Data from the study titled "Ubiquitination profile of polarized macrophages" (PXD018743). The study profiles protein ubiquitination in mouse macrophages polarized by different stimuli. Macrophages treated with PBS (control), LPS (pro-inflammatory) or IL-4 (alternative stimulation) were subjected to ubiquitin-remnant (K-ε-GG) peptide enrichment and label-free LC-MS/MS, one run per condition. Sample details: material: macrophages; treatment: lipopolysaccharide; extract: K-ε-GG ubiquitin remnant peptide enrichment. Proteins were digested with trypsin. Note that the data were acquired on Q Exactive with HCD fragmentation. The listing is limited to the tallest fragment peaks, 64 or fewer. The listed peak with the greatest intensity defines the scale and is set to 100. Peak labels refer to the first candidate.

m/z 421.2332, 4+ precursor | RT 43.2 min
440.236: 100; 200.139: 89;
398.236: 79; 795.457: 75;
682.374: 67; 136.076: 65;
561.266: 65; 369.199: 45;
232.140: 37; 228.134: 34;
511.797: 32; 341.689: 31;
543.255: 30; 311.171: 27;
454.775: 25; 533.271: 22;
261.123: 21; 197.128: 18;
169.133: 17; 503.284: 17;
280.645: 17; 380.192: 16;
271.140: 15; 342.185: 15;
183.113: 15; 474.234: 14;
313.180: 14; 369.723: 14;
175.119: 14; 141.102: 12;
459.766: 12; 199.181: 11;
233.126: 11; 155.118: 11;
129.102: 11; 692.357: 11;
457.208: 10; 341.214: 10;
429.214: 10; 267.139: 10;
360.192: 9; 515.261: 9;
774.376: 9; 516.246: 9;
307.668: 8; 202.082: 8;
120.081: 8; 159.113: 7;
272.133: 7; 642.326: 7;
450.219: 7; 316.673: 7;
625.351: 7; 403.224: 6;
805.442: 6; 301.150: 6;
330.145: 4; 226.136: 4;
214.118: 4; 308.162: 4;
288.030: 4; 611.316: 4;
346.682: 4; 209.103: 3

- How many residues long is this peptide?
  Residues: 14.

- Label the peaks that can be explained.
  175.119 y1, 232.140 y2, 369.199 y3, 440.236 y4, 682.374 y5, 341.689 y5++, 795.457 y6, 398.236 y6++, 454.775 y7++, 511.797 y8++, 261.123 b2, 360.192 b3, 474.234 b4, 561.266 b5, 774.376 b7, 503.284 y8-NH3++, 342.185 b3-H2O, 457.208 b4-NH3, 543.255 b5-H2O, 642.326 b6-H2O, 233.126 a2, 533.271 a5, 169.133 internal PV-CO, 197.128 internal PV, 200.139 internal NI-CO, 202.082 internal NS, 209.103 internal AH, 214.118 internal VN, 228.134 internal NI, 301.150 internal VNS, 311.171 internal PVN, 611.316 internal PVNSVN, 136.076 Y immonium

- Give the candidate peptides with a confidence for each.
  YPVNSVNILK[+114.0429]AHGR 0.98

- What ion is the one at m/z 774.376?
  mz=774.376; ion=b7; description=the first 7 residues (YPVNSVN), charge 1+